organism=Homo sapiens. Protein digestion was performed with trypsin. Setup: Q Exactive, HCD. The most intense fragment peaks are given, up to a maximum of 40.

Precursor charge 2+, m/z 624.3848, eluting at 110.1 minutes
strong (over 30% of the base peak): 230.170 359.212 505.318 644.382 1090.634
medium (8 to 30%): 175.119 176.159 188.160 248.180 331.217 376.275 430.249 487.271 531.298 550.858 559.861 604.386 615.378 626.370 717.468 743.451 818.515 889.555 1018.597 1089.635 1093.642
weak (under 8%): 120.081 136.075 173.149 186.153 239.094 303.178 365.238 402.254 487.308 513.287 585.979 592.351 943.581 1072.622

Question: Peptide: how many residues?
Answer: 7 amino acid residues.

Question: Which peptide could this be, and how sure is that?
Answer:
1. (+229.16)-EATIVK(+229.16)E: 0.99

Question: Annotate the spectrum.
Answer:
mz,ion
505.318,y2
604.386,y3
717.468,y4
818.515,y5
889.555,y6
359.212,b1
430.249,b2
531.298,b3
644.382,b4
743.451,b5
550.858,b6 2+
487.308,y2-H2O
513.287,b3-H2O
626.370,b4-H2O
331.217,a1
402.254,a2
615.378,p-H2O 2+
230.170,intact tag

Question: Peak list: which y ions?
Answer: y2, y3, y4, y5 and y6.

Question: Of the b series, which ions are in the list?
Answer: b1, b2, b3, b4, b5 and b6.

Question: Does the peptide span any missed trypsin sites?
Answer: Yes, 1: after K6.